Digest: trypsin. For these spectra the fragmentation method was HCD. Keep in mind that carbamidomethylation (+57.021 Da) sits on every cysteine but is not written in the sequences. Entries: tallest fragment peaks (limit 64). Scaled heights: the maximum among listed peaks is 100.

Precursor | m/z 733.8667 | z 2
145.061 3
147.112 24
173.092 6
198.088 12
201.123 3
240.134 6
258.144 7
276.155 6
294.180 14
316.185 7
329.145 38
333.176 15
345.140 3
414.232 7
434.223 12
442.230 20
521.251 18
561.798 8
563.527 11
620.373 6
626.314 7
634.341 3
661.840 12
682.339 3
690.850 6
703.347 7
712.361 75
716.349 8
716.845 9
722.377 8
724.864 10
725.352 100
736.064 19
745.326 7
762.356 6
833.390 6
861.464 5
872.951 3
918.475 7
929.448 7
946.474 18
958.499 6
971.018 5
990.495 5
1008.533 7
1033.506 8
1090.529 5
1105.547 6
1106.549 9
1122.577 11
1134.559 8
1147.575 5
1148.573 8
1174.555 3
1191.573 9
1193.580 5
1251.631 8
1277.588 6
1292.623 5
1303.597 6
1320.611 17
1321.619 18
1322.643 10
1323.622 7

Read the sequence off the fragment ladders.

From precursor m/z 733.8667 and charge 2+, the neutral mass comes to 1465.719 Da.

y ions read from the C-terminal end; the starting point is water plus a proton (19.018):
y1 147.112: +128.094 = K
y2 276.155: +129.043 = E
y3 333.176: +57.021 = G
y4 434.223: +101.047 = T
y5 521.251: +87.028 = S
y6 634.341: +113.090 = L/I
y8 861.464: +227.123 = a gap that fits A + R, or L/I + N, or Q + V (order open)
y9 1008.533: +147.069 = F
y10 1122.577: +114.044 = N
y11 1251.631: +129.054 = E
Last y ion to whole peptide (MH+): 215.10 = a gap that fits N + T, or Q + S (order open)

b fragments, read from the N-terminus, starting with one proton (1.007):
b ion 145.061: +144.054 = a gap that fits G + S (order open)
b ion 345.140: +200.079 = a gap that fits A + E (order open)
b ion 762.356: +417.216 = a gap that this step does not resolve
b ion 833.390: +71.034 = A
b ion 946.474: +113.084 = L/I
b ion 1033.506: +87.032 = S
b ion 1134.559: +101.053 = T
b ion 1191.573: +57.014 = G
b ion 1320.611: +129.038 = E
From: last b ion; to: whole peptide (MH+ - H2O); difference: 128.10 = K

Between the cleavages of b 145.061 and y 1251.631, by the precursor mass: 71.04 = A
Between the cleavages of b 762.356 and y 861.464, by the precursor mass: 156.09 = R

These steps get as far as [144.054]AENFRALSTGEK, leaving the gaps open. Any L could be I.

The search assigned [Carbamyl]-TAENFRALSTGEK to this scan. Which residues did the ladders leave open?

- [Carbamyl]-T: calculated 144.053, observed 144.054
Whole peptide: calculated 1465.716 Da, measured 1465.719.

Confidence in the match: 99%
Fragment assignments: 725.35 [precursor-NH3 2+] | 147.11 [y1] | 1321.62 [b12 iso1] | 521.25 [y5] | 946.47 [b8] | 1320.61 [b12] | 333.18 [y3] | 198.09 [b2-H2O] | 434.22 [y4] | 661.84 [y12 2+] | 1122.58 [y10] | 724.86 [precursor-H2O 2+] | 1191.57 [b11] | 1106.55 [a10] | 561.80 [y10 2+] | 1033.51 [b9] | 1134.56 [b10] | 1251.63 [y11] | 745.33 [b6-NH3] | 626.31 [y11 2+] | 1008.53 [y9] | 929.45 [b8-NH3] | 258.14 [y2-H2O] | 918.48 [a8] | 833.39 [b7] | 1105.55 [y10-NH3] | 1303.60 [b12-NH3] | 276.16 [y2] | 762.36 [b6] | 861.46 [y8] | 1292.62 [a12] | 634.34 [y6] | 201.12 [internal LS] | 1174.56 [b11-NH3] | 145.06 [b1] | 345.14 [b3]